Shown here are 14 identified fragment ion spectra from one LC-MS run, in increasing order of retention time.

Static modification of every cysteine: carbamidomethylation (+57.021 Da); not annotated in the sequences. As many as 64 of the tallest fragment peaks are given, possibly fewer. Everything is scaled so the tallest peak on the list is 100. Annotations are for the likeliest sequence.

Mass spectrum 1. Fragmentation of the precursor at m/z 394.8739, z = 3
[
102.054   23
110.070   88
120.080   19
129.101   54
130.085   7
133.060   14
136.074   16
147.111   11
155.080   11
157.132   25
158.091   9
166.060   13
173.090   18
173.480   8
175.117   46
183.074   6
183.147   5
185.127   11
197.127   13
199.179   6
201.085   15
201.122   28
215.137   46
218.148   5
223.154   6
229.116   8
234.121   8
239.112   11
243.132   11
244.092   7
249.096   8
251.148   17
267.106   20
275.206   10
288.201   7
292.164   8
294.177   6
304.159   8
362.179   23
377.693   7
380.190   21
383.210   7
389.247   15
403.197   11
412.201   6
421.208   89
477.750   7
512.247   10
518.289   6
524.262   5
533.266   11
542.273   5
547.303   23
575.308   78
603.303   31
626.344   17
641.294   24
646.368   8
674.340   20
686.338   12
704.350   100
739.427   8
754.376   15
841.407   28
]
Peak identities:
- y1 +R, 175.117
- y2 +L, 288.201
- y3 +T, 389.247
- y4 +E, 518.289
- y5 +G, 575.308
- y6 +E, 704.350
- y7 +H, 841.407
- y7++, 421.208
- y8++ +I, 477.750
- y9++ +E, 542.273
- b2 +VE, 229.116
- y1-NH3, 158.091
- y6-H2O, 686.338
- y7-H2O++, 412.201
- y9-H2O++, 533.266
- a2, 201.122
- int(TL-H2O), 197.127
- int(TL), 215.137
- int(IH-CO), 223.154
- int(HE-CO), 239.112
- int(EI), 243.132
- int(HE-H2O), 249.096
- int(IH), 251.148
- int(HE), 267.106
- int(EIH-H2O), 362.179
- int(EIH), 380.190
- E immonium, 102.054
- H immonium, 110.070
Suggested sequence: VEIHEGETLR - 99%
Modified residues: none
Precursor error: -3.5 ppm
Share of listed intensity explained: 61%

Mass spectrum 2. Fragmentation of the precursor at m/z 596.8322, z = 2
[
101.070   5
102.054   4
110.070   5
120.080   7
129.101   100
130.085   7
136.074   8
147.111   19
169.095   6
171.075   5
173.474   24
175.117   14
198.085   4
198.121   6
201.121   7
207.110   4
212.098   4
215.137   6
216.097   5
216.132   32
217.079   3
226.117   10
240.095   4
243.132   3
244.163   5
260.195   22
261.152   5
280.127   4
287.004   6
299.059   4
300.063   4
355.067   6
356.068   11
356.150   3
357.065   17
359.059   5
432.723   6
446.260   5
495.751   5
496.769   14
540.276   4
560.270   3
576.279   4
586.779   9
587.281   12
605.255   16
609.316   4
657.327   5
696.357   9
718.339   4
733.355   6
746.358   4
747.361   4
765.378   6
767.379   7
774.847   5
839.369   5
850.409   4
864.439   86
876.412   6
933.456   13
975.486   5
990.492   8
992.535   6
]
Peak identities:
- y1 +K, 147.111
- y2 +I, 260.195
- y4 +AD, 446.260
- y5 +Y, 609.316
- y6 +S, 696.357
- y7 +A, 767.379
- y8 +P, 864.439
- y8++, 432.723
- y9 +K, 992.535
- y9++, 496.769
- y10++ +S, 540.276
- b2 +LS, 201.121
- b9, 933.456
- y1-H2O, 129.101
- y1-NH3, 130.085
- int(PASYAD), 605.255
- Y immonium, 136.074
Suggested sequence: LSKPASYADIK - 99%
Modified residues: none
Precursor error: -0.1 ppm
Share of listed intensity explained: 51%

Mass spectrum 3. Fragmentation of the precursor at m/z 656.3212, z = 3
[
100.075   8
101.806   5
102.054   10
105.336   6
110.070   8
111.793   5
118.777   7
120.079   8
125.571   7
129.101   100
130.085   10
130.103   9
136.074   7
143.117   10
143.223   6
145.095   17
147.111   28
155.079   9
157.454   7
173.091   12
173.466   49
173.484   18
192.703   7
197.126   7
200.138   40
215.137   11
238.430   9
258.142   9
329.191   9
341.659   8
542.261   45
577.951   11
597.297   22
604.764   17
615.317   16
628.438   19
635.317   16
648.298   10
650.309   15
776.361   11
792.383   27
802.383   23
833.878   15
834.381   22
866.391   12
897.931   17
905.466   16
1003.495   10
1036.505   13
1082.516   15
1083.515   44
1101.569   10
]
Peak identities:
- y1 +K, 147.111
- y6, 792.383
- y7 +I, 905.466
- y12++, 776.361
- y13++ +D, 833.878
- y14++ +K, 897.931
- b2 +AT, 173.091
- b7, 802.383
- y1-H2O, 129.101
- y1-NH3, 130.085
- b2-H2O, 155.079
- a2, 145.095
- precursor-H2O+++, 650.309
- E immonium, 102.054
- y1-H2O isotope, 130.103
- y13++ isotope, 834.381
Suggested sequence: ATKDEEKMEIQEM[Oxidation]QLK - 90%
Modified residues: oxidation on M13
Precursor error: +1.5 ppm
Share of listed intensity explained: 40%
Taxon: Labeo rohita

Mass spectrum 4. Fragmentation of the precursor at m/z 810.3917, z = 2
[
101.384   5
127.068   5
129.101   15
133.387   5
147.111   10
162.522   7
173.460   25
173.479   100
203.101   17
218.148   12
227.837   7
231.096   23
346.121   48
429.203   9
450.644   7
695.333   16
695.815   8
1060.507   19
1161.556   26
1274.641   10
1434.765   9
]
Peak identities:
- y1 +K, 147.111
- y2 +A, 218.148
- y9, 1060.507
- y10 +T, 1161.556
- y11 +L, 1274.641
- y12++ +D, 695.333
- b2 +TE, 231.096
- b3 +D, 346.121
- y1-H2O, 129.101
- y4-NH3, 429.203
- a2, 203.101
Suggested sequence: TEDLTDEEKLNNAK - 90%
Modified residues: none
Precursor error: +0.1 ppm
Share of listed intensity explained: 53%
Taxon: Labeo rohita

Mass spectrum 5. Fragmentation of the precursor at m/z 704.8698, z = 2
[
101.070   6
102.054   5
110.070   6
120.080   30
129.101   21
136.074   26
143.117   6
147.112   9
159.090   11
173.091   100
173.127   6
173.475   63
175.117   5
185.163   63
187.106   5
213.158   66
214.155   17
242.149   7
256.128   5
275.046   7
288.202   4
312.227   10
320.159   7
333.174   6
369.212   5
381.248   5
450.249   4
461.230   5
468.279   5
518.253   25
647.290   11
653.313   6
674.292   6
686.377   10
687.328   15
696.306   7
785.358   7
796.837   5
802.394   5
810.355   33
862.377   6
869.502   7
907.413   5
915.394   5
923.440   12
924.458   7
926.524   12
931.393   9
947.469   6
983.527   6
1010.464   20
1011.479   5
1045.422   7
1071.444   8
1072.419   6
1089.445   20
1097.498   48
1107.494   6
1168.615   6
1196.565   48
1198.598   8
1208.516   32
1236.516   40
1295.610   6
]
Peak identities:
- y1 +K, 147.112
- y3 +AD, 333.174
- y5 +GA, 461.230
- y6 +G, 518.253
- y7 +E, 647.290
- y8 +Y, 810.355
- y9 +I, 923.440
- y10 +S, 1010.464
- y11 +S, 1097.498
- y12 +V, 1196.565
- b2 +IV, 213.158
- b3 +V, 312.227
- y1-H2O, 129.101
- b4-H2O, 381.248
- b5-H2O, 468.279
- a2, 185.163
- int(VS), 187.106
- E immonium, 102.054
- Y immonium, 136.074
Suggested sequence: IVVSSIYEGGAADK - 99%
Modified residues: none
Precursor error: +0.3 ppm
Share of listed intensity explained: 43%
Taxon: Labeo rohita

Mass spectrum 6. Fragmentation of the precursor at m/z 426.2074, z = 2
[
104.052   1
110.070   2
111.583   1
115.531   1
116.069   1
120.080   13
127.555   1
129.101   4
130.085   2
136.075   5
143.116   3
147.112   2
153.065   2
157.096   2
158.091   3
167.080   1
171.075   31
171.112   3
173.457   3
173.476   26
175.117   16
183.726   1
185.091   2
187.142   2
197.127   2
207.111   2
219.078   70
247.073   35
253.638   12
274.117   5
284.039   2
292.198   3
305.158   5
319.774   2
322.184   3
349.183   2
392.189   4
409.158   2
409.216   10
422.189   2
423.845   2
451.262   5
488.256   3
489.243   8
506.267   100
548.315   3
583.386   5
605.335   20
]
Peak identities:
- y1 +R, 175.117
- y2 +F, 322.184
- y3 +S, 409.216
- y4 +P, 506.267
- y4++, 253.638
- y5 +V, 605.335
- b2 +DM, 247.073
- y1-NH3, 158.091
- y2-NH3, 305.158
- y3-NH3, 392.189
- y4-H2O, 488.256
- y4-NH3, 489.243
- a2, 219.078
- int(PS-CO), 157.096
- int(PS-H2O), 167.080
- int(PS), 185.091
- int(VP), 197.127
- M immonium, 104.052
- F immonium, 120.080
Suggested sequence: DMVPSFR - 99%
Modified residues: none
Precursor error: -0.6 ppm
Share of listed intensity explained: 71%

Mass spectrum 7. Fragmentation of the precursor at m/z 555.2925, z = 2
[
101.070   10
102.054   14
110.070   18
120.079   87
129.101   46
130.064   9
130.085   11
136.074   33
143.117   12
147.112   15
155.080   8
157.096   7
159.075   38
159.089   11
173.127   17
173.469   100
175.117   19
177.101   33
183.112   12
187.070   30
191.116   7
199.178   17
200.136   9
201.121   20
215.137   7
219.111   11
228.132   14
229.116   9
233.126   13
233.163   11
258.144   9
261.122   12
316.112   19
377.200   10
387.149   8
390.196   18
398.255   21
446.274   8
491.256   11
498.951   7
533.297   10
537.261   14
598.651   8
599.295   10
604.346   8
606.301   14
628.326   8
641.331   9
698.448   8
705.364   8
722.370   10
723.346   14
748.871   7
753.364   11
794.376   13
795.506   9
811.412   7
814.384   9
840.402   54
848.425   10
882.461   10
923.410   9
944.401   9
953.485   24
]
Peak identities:
- y1 +R, 175.117
- y4 +TGI, 446.274
- y5 +C, 606.301
- y6 +F, 753.364
- y7 +S, 840.402
- y8 +I, 953.485
- b2 +GV, 157.096
- a2, 129.101
- F immonium, 120.079
Suggested sequence: GVISFCTGIR - 99%
Modified residues: only the fixed ones
Precursor error: +0.5 ppm
Share of listed intensity explained: 25%

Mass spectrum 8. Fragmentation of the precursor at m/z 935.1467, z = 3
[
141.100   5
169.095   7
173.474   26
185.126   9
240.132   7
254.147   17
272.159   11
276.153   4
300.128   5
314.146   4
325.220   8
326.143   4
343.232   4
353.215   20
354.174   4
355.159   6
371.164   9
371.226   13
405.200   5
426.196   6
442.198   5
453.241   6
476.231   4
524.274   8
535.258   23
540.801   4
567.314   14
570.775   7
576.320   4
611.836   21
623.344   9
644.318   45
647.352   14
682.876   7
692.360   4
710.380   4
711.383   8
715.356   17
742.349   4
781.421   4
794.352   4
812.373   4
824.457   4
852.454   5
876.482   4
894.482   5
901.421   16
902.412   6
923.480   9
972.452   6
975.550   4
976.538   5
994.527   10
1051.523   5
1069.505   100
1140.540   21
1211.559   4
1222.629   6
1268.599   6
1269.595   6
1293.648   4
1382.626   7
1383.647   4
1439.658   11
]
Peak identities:
- y2 +EK, 276.153
- y3 +E, 405.200
- y4 +A, 476.231
- y6 +PA, 644.318
- y7 +A, 715.356
- y9 +GE, 901.421
- y10 +A, 972.452
- y11 +P, 1069.505
- y11++, 535.258
- y12 +A, 1140.540
- y12++, 570.775
- y14 +GA, 1268.599
- y17 +GGG, 1439.658
- b2 +LA, 185.126
- b3 +S, 272.159
- b4 +V, 371.226
- y6-NH3++, 314.146
- b3-H2O, 254.147
- b4-H2O, 353.215
- b11-H2O, 876.482
- b12-H2O, 975.550
- a4, 343.232
- int(PA-CO), 141.100
- int(PA), 169.095
- int(AAP), 240.132
- int(PAGGA), 354.174
- int(PAGE), 355.159
- int(PAGEA), 426.196
- int(PAGGAV), 453.241
- y14 isotope, 1269.595
Suggested sequence: LASVPAGGAVAVSAAAAGGGGAAPAGEAPAAEEK - 90%
Modified residues: none
Precursor error: +1.2 ppm
Share of listed intensity explained: 62%
Taxon: Labeo rohita

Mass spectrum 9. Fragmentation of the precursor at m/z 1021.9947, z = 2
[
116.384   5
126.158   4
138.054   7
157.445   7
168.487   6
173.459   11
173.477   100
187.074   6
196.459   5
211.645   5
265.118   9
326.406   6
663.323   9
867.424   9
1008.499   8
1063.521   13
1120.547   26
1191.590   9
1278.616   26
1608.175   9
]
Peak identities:
- y6, 663.323
- y8 +GF, 867.424
- y10 +PV, 1063.521
- y11 +G, 1120.547
- y12 +A, 1191.590
- y13 +S, 1278.616
- b2 +TY, 265.118
Suggested sequence: TYICQVSAGPVGFSEAQTK - 90%
Modified residues: only the fixed ones
Precursor error: -1.5 ppm
Share of listed intensity explained: 36%
Taxon: Labeo rohita

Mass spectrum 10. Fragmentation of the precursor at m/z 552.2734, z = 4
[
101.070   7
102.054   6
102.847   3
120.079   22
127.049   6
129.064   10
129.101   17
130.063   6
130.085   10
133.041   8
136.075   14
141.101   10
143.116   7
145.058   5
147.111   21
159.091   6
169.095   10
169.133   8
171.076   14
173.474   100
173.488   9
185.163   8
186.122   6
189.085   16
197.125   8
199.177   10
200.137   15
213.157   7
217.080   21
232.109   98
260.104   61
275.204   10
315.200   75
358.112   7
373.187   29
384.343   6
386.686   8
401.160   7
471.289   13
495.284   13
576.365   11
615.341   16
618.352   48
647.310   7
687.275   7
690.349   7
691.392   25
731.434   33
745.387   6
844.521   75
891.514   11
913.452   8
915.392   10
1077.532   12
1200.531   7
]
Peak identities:
- y1 +K, 147.111
- y2 +K, 275.204
- y5 +TTV, 576.365
- y6 +D, 691.392
- y10, 1077.532
- y13++ +WLI, 745.387
- b2 +TD, 217.080
- y1-H2O, 129.101
- y1-NH3, 130.085
- a2, 189.085
- F immonium, 120.079
- W immonium, 159.091
Suggested sequence: TDTDFHWLIGDDVDTTVKK - 90%
Modified residues: none
Precursor error: +2.5 ppm
Share of listed intensity explained: 18%
Taxon: Labeo rohita
Probable co-eluting peptide: CVLIFGVPAK (2+, m/z 552.32): b2 260.104, y3 315.200, b3 373.187, y5 471.289, y6 618.352, y7 731.434, y8 844.521

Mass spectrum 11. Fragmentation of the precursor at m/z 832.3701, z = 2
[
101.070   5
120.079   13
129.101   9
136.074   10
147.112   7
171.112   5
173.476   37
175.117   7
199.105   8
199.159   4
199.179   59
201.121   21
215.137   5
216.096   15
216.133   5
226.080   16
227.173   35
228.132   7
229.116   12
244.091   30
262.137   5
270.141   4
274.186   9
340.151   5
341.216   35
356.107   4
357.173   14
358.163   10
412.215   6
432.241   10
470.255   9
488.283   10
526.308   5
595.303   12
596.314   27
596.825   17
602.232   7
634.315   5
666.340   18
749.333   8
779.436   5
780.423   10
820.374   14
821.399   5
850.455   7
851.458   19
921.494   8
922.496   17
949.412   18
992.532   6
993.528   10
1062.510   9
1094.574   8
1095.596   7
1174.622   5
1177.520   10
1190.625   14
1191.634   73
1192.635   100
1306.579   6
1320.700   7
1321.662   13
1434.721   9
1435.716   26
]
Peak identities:
- y1 +R, 175.117
- y2 +V, 274.186
- y6, 634.315
- y7 +D, 749.333
- y8 +A, 820.374
- y9 +E, 949.412
- y10 +I, 1062.510
- y11 +D, 1177.520
- y12 +E, 1306.579
- b2 +DL, 229.116
- b3 +E, 358.163
- b5 +ED, 602.232
- b3-H2O, 340.151
- a2, 201.121
Suggested sequence: DLEEDIEADTSGDVR - 90%
Modified residues: none
Precursor error: +2.2 ppm
Share of listed intensity explained: 15%
Taxon: Labeo rohita

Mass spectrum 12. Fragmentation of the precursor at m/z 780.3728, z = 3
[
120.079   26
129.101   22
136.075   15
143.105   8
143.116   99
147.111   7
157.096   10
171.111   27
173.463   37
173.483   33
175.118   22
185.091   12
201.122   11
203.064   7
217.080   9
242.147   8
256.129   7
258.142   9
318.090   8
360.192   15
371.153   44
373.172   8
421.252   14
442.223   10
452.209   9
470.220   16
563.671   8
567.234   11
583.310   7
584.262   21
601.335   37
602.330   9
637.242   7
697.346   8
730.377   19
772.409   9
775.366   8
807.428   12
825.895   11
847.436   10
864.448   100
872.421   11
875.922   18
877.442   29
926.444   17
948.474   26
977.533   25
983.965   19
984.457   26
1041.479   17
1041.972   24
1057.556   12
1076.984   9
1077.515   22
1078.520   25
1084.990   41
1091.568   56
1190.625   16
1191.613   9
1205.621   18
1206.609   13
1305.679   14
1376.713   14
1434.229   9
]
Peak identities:
- y1 +R, 175.118
- y3 +NA, 360.192
- y6 +GAI, 601.335
- y7 +E, 730.377
- y8 +F, 877.442
- y9 +A, 948.474
- y10 +E, 1077.515
- y11 +K, 1205.621
- y16++, 875.922
- y17++ +T, 926.444
- y18++ +D, 983.965
- y19++ +D, 1041.479
- y20++ +S, 1084.990
- b2 +GL, 171.111
- b3 +S, 258.142
- b4 +D, 373.172
- a2, 143.116
- int(GAI), 242.147
- int(SDD), 318.090
- F immonium, 120.079
- y19++ isotope, 1041.972
- y10 isotope, 1078.520
Suggested sequence: GLSDDTTDESLKEAFEGAINAR - 99%
Modified residues: none
Precursor error: +1.8 ppm
Share of listed intensity explained: 43%

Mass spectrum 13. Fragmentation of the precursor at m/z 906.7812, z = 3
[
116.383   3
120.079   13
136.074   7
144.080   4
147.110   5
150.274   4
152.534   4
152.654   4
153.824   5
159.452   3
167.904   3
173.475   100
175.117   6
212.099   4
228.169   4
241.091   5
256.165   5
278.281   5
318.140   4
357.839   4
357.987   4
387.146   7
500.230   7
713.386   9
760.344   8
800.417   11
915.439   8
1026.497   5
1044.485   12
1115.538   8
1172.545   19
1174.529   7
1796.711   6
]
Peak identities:
- y1 +R, 175.117
- y7, 713.386
- y8 +S, 800.417
- y9 +D, 915.439
- y10 +E, 1044.485
- y12 +GA, 1172.545
- b3 +QEE, 387.146
- b4 +L, 500.230
- b6 +PY, 760.344
- int(AIA), 256.165
- F immonium, 120.079
- Y immonium, 136.074
Suggested sequence: QEELPYPIQTFSIGAEDSPDAIAAR - 90%
Modified residues: none
Precursor error: +1.2 ppm
Share of listed intensity explained: 37%

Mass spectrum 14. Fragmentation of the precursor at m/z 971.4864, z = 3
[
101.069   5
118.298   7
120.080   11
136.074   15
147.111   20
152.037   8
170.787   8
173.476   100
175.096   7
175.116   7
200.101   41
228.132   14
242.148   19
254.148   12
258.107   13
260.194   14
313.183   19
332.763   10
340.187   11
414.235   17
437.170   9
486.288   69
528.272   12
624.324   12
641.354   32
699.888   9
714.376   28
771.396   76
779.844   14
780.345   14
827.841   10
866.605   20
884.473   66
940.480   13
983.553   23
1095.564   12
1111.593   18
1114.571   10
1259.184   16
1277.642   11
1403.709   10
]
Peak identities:
- y1 +K, 147.111
- y2 +L, 260.194
- y4 +PE, 486.288
- y6 +PM, 714.376
- y7 +G, 771.396
- y8 +L, 884.473
- y9 +V, 983.553
- b2 +AQ, 200.101
- b3 +I, 313.183
- b4 +T, 414.235
- b5 +N, 528.272
- b6 +I, 641.354
- b6-NH3, 624.324
- int(NI), 228.132
- int(QI), 242.148
- int(QE), 258.107
- Q immonium, 101.069
Suggested sequence: AQITNINEGEETQEMLQVLGPMPELK - 90%
Modified residues: none
Precursor error: +2.3 ppm
Share of listed intensity explained: 57%

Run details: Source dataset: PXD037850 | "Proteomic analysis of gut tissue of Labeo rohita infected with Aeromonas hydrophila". The sample was prepared from Labeo rohita. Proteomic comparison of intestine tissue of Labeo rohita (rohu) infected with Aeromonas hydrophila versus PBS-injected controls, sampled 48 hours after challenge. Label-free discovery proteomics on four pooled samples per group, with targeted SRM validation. Sample conditions: material: intestine tissue; treatment: vehicle (PBS injection); time: 48 hours post infection. Cleavage enzyme: trypsin. Instrument = Orbitrap Fusion; fragmentation = HCD.